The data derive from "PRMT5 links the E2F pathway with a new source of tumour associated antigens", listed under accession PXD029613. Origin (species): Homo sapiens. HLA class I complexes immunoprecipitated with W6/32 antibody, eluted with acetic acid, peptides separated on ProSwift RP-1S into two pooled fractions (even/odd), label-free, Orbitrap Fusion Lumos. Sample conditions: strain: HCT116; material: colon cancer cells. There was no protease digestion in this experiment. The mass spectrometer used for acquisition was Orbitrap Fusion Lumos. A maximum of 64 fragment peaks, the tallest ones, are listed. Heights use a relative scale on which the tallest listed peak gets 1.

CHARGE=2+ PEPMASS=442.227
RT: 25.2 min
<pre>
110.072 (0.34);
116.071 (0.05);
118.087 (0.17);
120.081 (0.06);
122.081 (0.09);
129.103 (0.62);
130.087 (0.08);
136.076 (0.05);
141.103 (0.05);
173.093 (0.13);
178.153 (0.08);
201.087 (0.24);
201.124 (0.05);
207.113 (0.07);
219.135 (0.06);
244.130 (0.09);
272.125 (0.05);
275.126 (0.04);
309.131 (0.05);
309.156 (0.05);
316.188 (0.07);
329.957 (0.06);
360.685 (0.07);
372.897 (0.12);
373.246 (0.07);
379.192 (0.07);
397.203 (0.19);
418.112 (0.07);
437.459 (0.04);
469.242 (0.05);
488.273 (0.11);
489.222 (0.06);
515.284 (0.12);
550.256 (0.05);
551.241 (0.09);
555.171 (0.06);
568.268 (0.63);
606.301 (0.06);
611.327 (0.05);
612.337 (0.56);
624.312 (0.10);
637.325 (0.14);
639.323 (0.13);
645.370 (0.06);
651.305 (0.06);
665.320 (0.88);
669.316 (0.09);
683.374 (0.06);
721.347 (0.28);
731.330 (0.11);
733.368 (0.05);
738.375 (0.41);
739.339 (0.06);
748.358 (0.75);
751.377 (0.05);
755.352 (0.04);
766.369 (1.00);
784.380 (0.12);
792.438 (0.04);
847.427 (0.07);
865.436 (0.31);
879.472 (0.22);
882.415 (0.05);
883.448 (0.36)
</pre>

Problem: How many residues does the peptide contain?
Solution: 9 residues in total.

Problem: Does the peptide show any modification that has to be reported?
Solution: No, none to report.

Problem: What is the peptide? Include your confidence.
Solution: KMHGGGPTV
Confidence in the match: firm, 99%
Competing matches: none in contention

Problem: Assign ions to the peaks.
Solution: imm H = 110.07; y1 = 118.09; y2-18 = 201.12; y2 = 219.14; int HGGG = 309.13; y3 = 316.19; b3-18 = 379.19; b3 = 397.20; y6-18 = 469.24; b6-18 = 550.26; b6-17 = 551.24; b6 = 568.27; y7-18 = 606.30; y7 = 624.31; a7 = 637.33; b7 = 665.32; a8 = 738.38; b8-18 = 748.36; y8 = 755.35; b8 = 766.37; prec = 883.45